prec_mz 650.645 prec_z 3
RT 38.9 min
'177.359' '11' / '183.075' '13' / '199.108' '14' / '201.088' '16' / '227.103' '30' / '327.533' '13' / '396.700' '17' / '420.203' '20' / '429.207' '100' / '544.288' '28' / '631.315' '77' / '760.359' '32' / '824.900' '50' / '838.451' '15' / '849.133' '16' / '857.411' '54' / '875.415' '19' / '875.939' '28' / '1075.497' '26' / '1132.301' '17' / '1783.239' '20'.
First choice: EATPVVHETEPESGSQPR, probability 90%
Chemical formula: C81H128N24O32
Calculated mass: 1948.9126 Da
Backbone bonds with an ion: 6 of 17
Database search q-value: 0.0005
Assignments: 429.207: y8++, 631.315: y6+, 857.411: y8+, 824.900: y15++, 760.359: y7+, 227.103: int. EP, 544.288: y5+, 1075.497: b10-H2O+, 420.203: y8-H2O++, 875.415: y16++, 201.088: b2+, 199.108: int. TP, 183.075: b2-H2O+

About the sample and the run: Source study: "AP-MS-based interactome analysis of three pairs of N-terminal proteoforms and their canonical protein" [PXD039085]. The biological source of the sample is Homo sapiens. Protease used: trypsin. Fragmentation was carried out by HCD, with Q Exactive HF as the instrument.